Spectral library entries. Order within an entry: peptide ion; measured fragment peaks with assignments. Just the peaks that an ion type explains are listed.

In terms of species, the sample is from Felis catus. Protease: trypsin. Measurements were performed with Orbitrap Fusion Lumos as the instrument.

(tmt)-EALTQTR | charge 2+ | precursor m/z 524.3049
m/z: 543.335; Int: 100 <b3>
m/z: 689.395; Int: 73 <y6>
m/z: 430.251; Int: 66 <b2>
m/z: 644.383; Int: 65 <b4>
m/z: 175.119; Int: 63 <y1>
m/z: 772.441; Int: 47 <b5>
m/z: 359.214; Int: 46 <b1>
m/z: 230.171; Int: 44 <whole tag>
m/z: 626.372; Int: 36 <b4-18>
m/z: 515.299; Int: 33 <precursor-18(2+)>
m/z: 158.093; Int: 30 <y1-17>
m/z: 259.141; Int: 26 <y2-17>
m/z: 331.219; Int: 23 <a1>
m/z: 618.358; Int: 17 <y5>
m/z: 754.430; Int: 16 <b5-18>
m/z: 515.340; Int: 15 <a3>
m/z: 505.274; Int: 14 <y4>
m/z: 402.256; Int: 13 <a2>
m/z: 230.114; Int: 12 <internal TQ>
m/z: 744.446; Int: 12 <a5>
m/z: 276.167; Int: 11 <y2>
m/z: 101.071; Int: 11 <immonium Q>
m/z: 112.087; Int: 10 <immonium R-17>
m/z: 616.387; Int: 9 <a4>
m/z: 387.200; Int: 8 <y3-17>
Match probability: 0.99

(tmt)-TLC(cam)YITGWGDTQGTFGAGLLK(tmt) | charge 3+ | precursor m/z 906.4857
m/z: 376.276; Int: 100 <y1>
m/z: 767.396; Int: 99 <b4>
m/z: 489.360; Int: 95 <y2>
m/z: 880.481; Int: 83 <b5>
m/z: 659.466; Int: 78 <y4>
m/z: 604.333; Int: 78 <b3>
m/z: 787.525; Int: 77 <y6>
m/z: 1038.550; Int: 58 <b7>
m/z: 159.092; Int: 55 <immonium W>
m/z: 230.170; Int: 49 <whole tag>
m/z: 981.528; Int: 49 <b6>
m/z: 739.402; Int: 32 <a4>
m/z: 934.593; Int: 30 <y7>
m/z: 730.503; Int: 26 <y5>
m/z: 444.302; Int: 26 <b2>
m/z: 1196.632; Int: 23 <a8>
m/z: 1092.662; Int: 23 <y9>
m/z: 602.444; Int: 21 <y3>
m/z: 331.218; Int: 20 <b1>
m/z: 120.081; Int: 19 <immonium F>
m/z: 136.076; Int: 19 <immonium Y>
m/z: 1224.629; Int: 16 <b8>
m/z: 1396.675; Int: 16 <b10>
m/z: 1020.539; Int: 16 <b7-18>
m/z: 852.484; Int: 14 <a5>
m/z: 576.338; Int: 12 <a3>
m/z: 1281.649; Int: 11 <b9>
m/z: 230.114; Int: 10 <internal TQ>
m/z: 244.108; Int: 10 <internal GW>
m/z: 274.103; Int: 9 <internal GDT>
m/z: 216.113; Int: 8 <internal GW-28>
m/z: 217.082; Int: 8 <internal DT>
m/z: 1035.641; Int: 8 <y8>
m/z: 963.516; Int: 8 <b6-18>
Match probability: 0.99